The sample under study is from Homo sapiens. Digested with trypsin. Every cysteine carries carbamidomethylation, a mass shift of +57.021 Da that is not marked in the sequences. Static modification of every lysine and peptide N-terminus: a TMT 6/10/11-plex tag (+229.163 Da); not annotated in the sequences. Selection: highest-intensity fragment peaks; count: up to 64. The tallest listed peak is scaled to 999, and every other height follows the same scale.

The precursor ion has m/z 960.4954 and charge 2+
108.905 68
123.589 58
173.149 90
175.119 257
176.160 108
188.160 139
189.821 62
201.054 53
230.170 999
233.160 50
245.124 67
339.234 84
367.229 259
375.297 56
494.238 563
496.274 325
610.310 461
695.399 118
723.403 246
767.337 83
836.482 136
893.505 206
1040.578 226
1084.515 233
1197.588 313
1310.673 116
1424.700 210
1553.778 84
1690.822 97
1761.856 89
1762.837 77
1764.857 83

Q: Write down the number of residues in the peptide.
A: Length: 15 residues.

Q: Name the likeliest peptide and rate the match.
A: HENILGFIASDMTSR
Reliability: 99%
Could also be: -

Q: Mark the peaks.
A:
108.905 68 ?
123.589 58 ?
173.149 90 ?
175.119 257 y1
176.160 108 ?
188.160 139 ?
189.821 62 ?
201.054 53 ?
230.170 999 tag ion
233.160 50 ?
245.124 67 y2-NH3
339.234 84 a1
367.229 259 b1
375.297 56 ?
494.238 563 y4
496.274 325 b2
610.310 461 b3
695.399 118 a4
723.403 246 b4
767.337 83 y7
836.482 136 b5
893.505 206 b6
1040.578 226 b7
1084.515 233 y10
1197.588 313 y11
1310.673 116 y12
1424.700 210 y13
1553.778 84 y14
1690.822 97 ?
1761.856 89 ?
1762.837 77 ?
1764.857 83 ?

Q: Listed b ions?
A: b1, b2, b3, b4, b5, b6 and b7.